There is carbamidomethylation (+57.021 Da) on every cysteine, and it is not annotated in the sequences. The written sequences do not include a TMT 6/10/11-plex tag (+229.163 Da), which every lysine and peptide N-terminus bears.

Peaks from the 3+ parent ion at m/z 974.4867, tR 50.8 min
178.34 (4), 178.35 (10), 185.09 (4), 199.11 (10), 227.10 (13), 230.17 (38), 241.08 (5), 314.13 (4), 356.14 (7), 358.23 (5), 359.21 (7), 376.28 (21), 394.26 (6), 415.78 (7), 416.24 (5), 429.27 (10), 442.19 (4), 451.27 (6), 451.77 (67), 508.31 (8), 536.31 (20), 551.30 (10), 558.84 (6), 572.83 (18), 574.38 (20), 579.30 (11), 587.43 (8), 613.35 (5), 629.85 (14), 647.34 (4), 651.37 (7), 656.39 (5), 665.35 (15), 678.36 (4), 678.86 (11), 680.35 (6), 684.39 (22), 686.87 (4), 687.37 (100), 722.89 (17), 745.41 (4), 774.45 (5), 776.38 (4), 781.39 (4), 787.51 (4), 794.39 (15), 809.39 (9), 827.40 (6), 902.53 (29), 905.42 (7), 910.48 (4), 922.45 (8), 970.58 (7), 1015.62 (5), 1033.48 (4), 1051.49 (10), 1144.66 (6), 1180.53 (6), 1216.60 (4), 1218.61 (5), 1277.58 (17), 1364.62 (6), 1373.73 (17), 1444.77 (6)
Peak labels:
376.28 y1
536.31 y2
665.35 y3
794.39 y4
922.45 y5
1051.49 y6
1180.53 y7
1277.58 y8
1364.62 y9
587.43 b1
787.51 b3
394.26 b3^2
902.53 b4
451.77 b4^2
1015.62 b5
508.31 b5^2
1144.66 b6
572.83 b6^2
629.85 b7^2
1373.73 b8
687.37 b8^2
1444.77 b9
722.89 b9^2
647.34 y3-18
776.38 y4-18
905.42 y5-17
1033.48 y6-18
678.36 b8-18^2
678.86 b8-17^2
185.09 int SP
199.11 int PE-28
227.10 int PE
314.13 int SPE
356.14 int PEE
230.17 tag ion
Proposed peptides:
1) KAEDIENDALSPEEQEECK - near certain, 99%
Modified residues: only the fixed ones
Molecular formula: C114[13C]12H204N27[15N]3O46S
Explained intensity: 72%
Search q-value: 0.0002

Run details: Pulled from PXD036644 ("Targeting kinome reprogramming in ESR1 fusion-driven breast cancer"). Species listed for the study: Homo sapiens and Mus musculus. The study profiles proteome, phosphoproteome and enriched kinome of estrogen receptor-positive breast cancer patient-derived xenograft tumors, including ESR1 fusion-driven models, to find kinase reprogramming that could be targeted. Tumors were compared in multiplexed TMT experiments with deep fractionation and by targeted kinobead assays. Experimental condition: material: patient-derived xenograft tumor; clinical group: ER-positive breast cancer; fraction: 05. The peptides come from proteins digested with trypsin. Mass spectrometer LTQ Orbitrap, fragmentation HCD.